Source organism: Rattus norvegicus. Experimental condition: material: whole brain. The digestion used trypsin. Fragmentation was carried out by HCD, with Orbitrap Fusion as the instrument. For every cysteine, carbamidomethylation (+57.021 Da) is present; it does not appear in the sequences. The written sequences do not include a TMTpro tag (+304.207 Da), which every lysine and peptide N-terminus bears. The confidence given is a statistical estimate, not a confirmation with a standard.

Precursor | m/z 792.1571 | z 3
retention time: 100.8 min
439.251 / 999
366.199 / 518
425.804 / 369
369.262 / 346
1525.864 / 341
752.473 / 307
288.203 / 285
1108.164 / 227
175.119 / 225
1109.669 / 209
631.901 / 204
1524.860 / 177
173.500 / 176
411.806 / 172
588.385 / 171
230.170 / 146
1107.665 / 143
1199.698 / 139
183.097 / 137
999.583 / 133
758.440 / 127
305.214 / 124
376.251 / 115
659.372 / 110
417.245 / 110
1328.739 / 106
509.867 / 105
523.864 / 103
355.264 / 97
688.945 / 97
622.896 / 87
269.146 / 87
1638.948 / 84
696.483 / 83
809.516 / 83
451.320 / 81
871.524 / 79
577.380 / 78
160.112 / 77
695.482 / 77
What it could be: {"KLPVESIQIVLEELR": "confident"}
Modifications: only the fixed ones
Monoisotopic mass: 2373.4492 Da
Explained intensity: 44%
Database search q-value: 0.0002
Measured neutral mass: 2373.449 Da
Residues whose order the peaks leave open: P3-V4, L11-E12
Peak annotations: [(175.119, "y1"), (288.203, "y2"), (417.245, "y3"), (659.372, "y5"), (758.440, "y6"), (871.524, "y7"), (999.583, "y8"), (1199.698, "y10"), (1328.739, "y11"), (1524.860, "y13"), (369.262, "b1++"), (425.804, "b2++"), (523.864, "b4++"), (588.385, "b5++"), (631.901, "b6++"), (752.473, "b8++"), (622.896, "b6-H2O++"), (305.214, "intact tag")]